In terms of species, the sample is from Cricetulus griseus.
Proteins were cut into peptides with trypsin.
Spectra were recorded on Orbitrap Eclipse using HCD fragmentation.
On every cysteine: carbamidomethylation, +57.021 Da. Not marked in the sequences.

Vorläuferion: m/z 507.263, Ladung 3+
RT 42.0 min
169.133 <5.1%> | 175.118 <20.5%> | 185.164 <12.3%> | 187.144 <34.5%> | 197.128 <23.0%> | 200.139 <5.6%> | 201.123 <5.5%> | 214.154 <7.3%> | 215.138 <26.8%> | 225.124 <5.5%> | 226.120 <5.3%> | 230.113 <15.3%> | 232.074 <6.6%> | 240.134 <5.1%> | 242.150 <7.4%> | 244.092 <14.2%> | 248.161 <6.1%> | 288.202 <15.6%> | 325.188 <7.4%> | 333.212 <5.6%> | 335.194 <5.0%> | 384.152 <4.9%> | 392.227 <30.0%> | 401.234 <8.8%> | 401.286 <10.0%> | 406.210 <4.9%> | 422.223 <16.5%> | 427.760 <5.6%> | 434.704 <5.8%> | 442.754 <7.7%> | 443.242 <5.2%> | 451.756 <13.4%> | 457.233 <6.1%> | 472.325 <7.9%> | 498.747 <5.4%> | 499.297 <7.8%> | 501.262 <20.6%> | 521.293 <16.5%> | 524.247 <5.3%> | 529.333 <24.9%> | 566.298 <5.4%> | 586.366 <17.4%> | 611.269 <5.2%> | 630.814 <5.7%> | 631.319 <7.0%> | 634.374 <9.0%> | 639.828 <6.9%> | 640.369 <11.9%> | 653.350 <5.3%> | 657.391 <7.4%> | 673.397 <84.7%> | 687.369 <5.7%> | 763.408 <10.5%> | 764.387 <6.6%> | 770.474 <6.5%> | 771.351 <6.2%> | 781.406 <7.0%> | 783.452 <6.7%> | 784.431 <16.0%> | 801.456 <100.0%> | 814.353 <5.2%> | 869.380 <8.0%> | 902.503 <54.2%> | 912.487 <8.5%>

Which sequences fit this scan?
QLEEEKEIVSSTK, 0.99

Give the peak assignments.
y2 (248.161), y3 (335.194), y4 (422.223), y5 (521.293), y6 (634.374), y7 (763.408), y11(2+) (639.828), b2 (242.150), y10-H2O(2+) (566.298), y11-H2O(2+) (630.814), y11-NH3(2+) (631.319), y12-H2O(2+) (687.369), b2-NH3 (225.124), b5-H2O (611.269), b7-NH3 (869.380), b7-H2O(2+) (434.704), a2 (214.154), precursor-H2O(3+) (501.262)
Likely also present: GGEIQPVSVK, 2+, precursor 507.28. Ions: b3 (244.092), y3 (333.212), y5 (529.333), y6 (657.391), y7 (770.474)